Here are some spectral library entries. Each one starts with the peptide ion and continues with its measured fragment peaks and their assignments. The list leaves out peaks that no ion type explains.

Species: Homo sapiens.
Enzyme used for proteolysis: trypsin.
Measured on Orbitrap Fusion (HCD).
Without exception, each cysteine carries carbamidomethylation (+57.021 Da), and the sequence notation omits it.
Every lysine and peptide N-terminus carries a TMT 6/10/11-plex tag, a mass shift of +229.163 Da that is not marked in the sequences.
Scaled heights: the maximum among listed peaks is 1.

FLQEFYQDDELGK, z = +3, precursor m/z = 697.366
120.080|0.53 [immonium F]
136.075|0.80 [immonium Y]
217.080|0.03 [internal-DE-28]
227.065|0.06 [internal-DE-18]
230.170|0.25 [tag ion]
231.060|0.06 [internal-DD]
244.094|0.04 [internal-QD]
245.077|0.07 [internal-DE]
292.128|0.09 [internal-YQ]
359.120|0.06 [internal-QDD]
376.277|0.16 [y1]
377.234|0.13 [b1]
433.296|1.00 [y2]
490.321|0.19 [b2]
546.379|0.35 [y3]
590.383|0.04 [a3]
618.376|0.34 [b3]
657.409|0.07 [y4-18]
675.424|0.11 [y4]
719.431|0.15 [a4]
747.421|0.78 [b4]
790.448|0.09 [y5]
866.497|0.17 [a5]
887.464|0.05 [y6-18]
894.491|0.45 [b5]
905.473|0.14 [y6]
1029.562|0.04 [a6]
1057.553|0.08 [b6]
Confidence: very high

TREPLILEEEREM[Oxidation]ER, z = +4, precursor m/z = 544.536
158.092|0.07 [y1-17]
175.118|0.33 [y1]
230.169|0.47 [tag ion]
244.163|0.26 [b2(2+)]
286.152|0.06 [y2-18]
304.160|0.07 [y2]
308.681|0.18 [b3(2+)]
387.196|0.06 [y3-64]
401.197|0.31 [y6-64(2+)]
413.753|0.13 [b5(2+)]
433.193|0.07 [y6(2+)]
470.292|0.27 [b6(2+)]
516.240|0.07 [y4-64]
526.839|0.19 [b7(2+)]
528.537|0.99 [prec-64(4+)]
528.787|1.00 [prec-64(4+) iso1]
591.354|0.23 [b8(2+)]
599.335|0.25 [b3-17]
655.877|0.21 [b9(2+)]
720.410|0.08 [b10(2+)]
809.477|0.08 [b5-17]
Confidence: very high

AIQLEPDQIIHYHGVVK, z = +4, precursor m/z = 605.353
136.075|0.27 [immonium Y]
185.092|0.06 [internal-PD-28]
213.086|0.19 [internal-PD]
230.170|0.61 [tag ion]
244.093|0.08 [internal-DQ]
251.150|0.07 [internal-IH]
273.212|0.06 [a1]
301.131|0.09 [internal-HY]
301.206|0.19 [b1]
341.144|0.35 [internal-PDQ]
357.178|0.05 [internal-DQI]
376.275|0.67 [y1]
384.749|0.08 [y5(2+)]
414.290|0.50 [b2]
454.227|0.12 [internal-PDQI]
475.342|0.27 [y2]
514.357|0.09 [a3]
534.809|0.12 [y7(2+)]
542.348|1.00 [b3]
574.412|0.07 [y3]
591.353|0.08 [y8(2+)]
627.438|0.06 [a4]
631.436|0.37 [y4]
655.435|0.34 [b4]
703.416|0.08 [y10-17(2+)]
704.371|0.06 [internal-PDQIIH]
768.492|0.38 [y5]
784.476|0.20 [b5]
817.966|0.11 [y12(2+)]
931.555|0.18 [y6]
1068.619|0.13 [y7]
Confidence: very high

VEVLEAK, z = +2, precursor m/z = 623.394
230.170|1.00 [tag ion]
301.243|0.18 [a1]
329.238|0.20 [b1]
376.275|0.52 [y1]
430.289|0.06 [a2]
447.312|0.21 [y2]
458.281|0.36 [b2]
557.350|0.19 [b3]
576.354|0.14 [y3]
670.433|0.14 [b4]
689.439|0.16 [y4]
771.484|0.04 [y5-17]
788.505|0.10 [y5]
799.476|0.17 [b5]
870.505|0.06 [b6]
899.544|0.03 [y6-18]
917.548|0.15 [y6]
Confidence: very high

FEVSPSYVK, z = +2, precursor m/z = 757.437
136.076|0.08 [immonium Y]
157.097|0.04 [internal-SP-28]
185.092|0.05 [internal-SP]
230.169|1.00 [tag ion]
330.141|0.04 [internal-PSY-18]
348.155|0.07 [internal-PSY]
349.243|0.16 [a1]
376.275|0.58 [y1]
377.235|0.27 [b1]
475.343|0.18 [y2]
478.287|0.18 [a2]
506.280|0.84 [b2]
577.352|0.16 [a3]
605.348|0.38 [b3]
638.402|0.14 [y3]
674.372|0.05 [b4-18]
692.381|0.39 [b4]
725.433|0.09 [y4]
822.494|0.49 [y5]
876.465|0.12 [b6]
909.517|0.30 [y6]
1008.593|0.12 [y7]
1021.513|0.04 [b7-18]
1039.527|0.09 [b7]
1137.629|0.10 [y8]
1138.615|0.16 [b8]
Confidence: very high